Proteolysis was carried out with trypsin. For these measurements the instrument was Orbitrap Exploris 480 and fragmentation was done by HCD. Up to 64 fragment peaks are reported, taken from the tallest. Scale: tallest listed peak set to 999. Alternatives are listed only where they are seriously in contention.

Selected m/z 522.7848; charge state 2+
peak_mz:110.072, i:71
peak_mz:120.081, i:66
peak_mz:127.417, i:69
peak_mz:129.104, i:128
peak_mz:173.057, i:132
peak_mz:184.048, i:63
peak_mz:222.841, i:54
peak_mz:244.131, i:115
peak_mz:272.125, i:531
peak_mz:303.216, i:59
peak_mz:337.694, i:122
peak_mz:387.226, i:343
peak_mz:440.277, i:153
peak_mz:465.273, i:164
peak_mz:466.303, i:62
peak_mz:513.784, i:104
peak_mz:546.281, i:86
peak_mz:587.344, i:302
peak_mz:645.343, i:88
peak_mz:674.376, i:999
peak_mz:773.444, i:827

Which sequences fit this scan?
1. DGVVSFHRK, 99%

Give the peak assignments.
303.22 = y2 +RK; 440.28 = y3 +H; 587.34 = y4 +F; 674.38 = y5 +S; 337.69 = y5^2; 773.44 = y6 +V; 387.23 = y6^2; 465.27 = y8^2 +GV; 173.06 = b2 +DG; 272.13 = b3 +V; 129.10 = y1-H2O; 244.13 = a3; 513.78 = precursor-H2O^2; 110.07 = imm(H); 120.08 = imm(F)

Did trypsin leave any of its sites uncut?
Yes; the enzyme missed 1, after R8.

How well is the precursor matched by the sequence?
A theoretical m/z of 522.7829 puts the error at +3.7 ppm.

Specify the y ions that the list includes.
y2, y3, y4, y5, y6 and y8.

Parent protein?
Large ribosomal subunit protein bL27 (rpmA, A0A1M6FIC6, Desulfofundulus thermosubterraneus), residues 64 to 72.